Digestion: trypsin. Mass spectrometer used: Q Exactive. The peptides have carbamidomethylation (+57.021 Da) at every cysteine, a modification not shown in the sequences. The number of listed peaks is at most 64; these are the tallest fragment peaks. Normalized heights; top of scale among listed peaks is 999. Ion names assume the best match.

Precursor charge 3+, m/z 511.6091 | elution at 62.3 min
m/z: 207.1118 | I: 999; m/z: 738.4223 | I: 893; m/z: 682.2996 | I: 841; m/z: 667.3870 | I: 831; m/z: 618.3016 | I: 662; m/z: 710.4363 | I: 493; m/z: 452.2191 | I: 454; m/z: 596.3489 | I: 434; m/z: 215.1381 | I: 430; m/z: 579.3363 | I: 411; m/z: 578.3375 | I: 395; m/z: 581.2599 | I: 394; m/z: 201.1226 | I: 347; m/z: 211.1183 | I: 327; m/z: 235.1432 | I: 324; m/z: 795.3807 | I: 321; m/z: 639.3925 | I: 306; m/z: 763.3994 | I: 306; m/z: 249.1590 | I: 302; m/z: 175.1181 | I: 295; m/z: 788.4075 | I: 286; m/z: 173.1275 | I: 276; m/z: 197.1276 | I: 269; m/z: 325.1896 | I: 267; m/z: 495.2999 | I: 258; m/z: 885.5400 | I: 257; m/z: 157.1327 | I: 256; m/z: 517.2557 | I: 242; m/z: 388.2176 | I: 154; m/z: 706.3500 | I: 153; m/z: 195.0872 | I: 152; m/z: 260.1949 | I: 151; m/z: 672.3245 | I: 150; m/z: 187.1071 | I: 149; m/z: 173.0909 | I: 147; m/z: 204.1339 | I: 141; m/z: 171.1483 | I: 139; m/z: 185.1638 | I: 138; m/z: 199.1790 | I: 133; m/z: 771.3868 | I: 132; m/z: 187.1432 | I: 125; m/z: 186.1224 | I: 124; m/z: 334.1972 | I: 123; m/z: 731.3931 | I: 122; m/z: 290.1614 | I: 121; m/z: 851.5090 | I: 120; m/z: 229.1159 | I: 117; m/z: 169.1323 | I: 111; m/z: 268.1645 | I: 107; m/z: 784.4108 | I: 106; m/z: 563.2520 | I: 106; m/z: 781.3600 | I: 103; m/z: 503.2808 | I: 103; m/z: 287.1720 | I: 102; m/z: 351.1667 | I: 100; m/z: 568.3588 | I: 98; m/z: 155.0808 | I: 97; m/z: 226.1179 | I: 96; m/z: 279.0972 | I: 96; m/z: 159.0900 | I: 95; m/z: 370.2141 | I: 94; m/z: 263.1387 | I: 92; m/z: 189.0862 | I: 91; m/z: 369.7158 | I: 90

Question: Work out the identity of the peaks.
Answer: y2 (204.13) | y3 (351.17) | y4 (452.22) | y5 (581.26) | y6 (682.30) | y7 (795.38) | y14^2 (731.39) | b5 (495.30) | b6 (596.35) | b7 (667.39) | b7^2 (334.20) | b8 (738.42) | b8^2 (369.72) | b9 (851.51) | y2-18 (186.12) | y2-17 (187.11) | y3-64 (287.17) | y4-64 (388.22) | y5-18 (563.25) | b2-17 (211.12) | b6-18 (578.34) | b6-17^2 (290.16) | b7-18^2 (325.19) | a6 (568.36) | a7 (639.39) | internal PG (155.08) | internal TA (173.09) | internal LT-28 (187.14) | internal LT-18 (197.13) | internal LT (215.14) | internal PGL (268.16)

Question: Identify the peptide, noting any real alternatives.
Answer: ARPGLTAALTETM[Oxidation]GK
Est. probability: 99%
Next best: none in contention

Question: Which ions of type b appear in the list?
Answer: b5, b6, b7, b8 and b9.

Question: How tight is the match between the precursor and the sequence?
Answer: Computed m/z 511.6082, giving +1.7 ppm error.

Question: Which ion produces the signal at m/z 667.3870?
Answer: The peak at m/z 667.3870 is b7: the first 7 residues (ARPGLTA), charge 1+.